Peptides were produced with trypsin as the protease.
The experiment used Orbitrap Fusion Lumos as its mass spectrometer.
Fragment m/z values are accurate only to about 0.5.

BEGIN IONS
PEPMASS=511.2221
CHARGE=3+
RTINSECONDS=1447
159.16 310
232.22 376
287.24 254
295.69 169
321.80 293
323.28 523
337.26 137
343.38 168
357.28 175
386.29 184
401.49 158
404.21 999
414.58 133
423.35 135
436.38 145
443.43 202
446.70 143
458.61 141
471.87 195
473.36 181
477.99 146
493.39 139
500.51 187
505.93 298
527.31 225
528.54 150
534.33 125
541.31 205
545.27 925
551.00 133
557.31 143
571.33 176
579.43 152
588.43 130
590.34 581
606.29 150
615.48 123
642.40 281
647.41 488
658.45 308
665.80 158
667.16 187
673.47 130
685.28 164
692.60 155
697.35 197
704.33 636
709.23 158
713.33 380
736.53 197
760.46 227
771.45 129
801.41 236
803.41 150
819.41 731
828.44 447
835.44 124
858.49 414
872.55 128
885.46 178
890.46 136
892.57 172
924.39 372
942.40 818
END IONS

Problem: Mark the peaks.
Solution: 159.16 -> immonium W, 232.22 -> y2, 295.69 -> y5 2+, 321.80 -> b6 2+, 357.28 -> b7 2+, 386.29 -> y4-H2O, 404.21 -> y4, 443.43 -> b9 2+, 471.87 -> b10 2+, 527.31 -> b5-H2O, 545.27 -> b5, 590.34 -> y5, 647.41 -> y6, 704.33 -> y7, 713.33 -> b7, 819.41 -> y8, 828.44 -> b8, 885.46 -> b9, 890.46 -> y9, 942.40 -> b10

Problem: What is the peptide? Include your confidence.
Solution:
1. SDRADPADGGWGDGR (99%)

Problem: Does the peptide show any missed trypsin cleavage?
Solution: 1 missed, following R3.